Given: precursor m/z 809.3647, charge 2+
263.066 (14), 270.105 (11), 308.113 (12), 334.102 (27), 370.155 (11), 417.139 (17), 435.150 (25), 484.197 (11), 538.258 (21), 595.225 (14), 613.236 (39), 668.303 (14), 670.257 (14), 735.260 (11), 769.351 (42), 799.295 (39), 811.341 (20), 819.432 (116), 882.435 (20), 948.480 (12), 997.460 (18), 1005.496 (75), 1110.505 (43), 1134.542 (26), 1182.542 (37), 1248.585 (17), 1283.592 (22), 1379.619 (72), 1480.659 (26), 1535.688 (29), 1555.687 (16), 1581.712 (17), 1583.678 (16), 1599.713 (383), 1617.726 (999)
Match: HTMNEGEPAIYAER [99%]
Mass error: -6.5 ppm | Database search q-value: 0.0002 | From protein: Testin (Tes, Q921W7) | Measured neutral mass: 1616.715 Da
Fragment ions: y4 = 538.26, y7 = 819.43, y8 = 948.48, y9 = 1005.50, y10 = 1134.54, y11 = 1248.59, y12 = 1379.62, y13 = 1480.66, b3 = 370.16, b4 = 484.20, b5 = 613.24, b6 = 670.26, b7 = 799.30, b5-18 = 595.23, precursor = 1617.73

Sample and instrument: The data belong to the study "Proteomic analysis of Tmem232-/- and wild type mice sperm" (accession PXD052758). The sample originates from Mus musculus. Sample details: material: sperm from caudal epididymis; time: 8 weeks old; multiplexed genotypes: Tmem232 knockout and wild type. Cleaved with trypsin. The instrument was timsTOF Pro. Processing: isotope clusters collapsed and converted to charge 1; other peaks left as measured.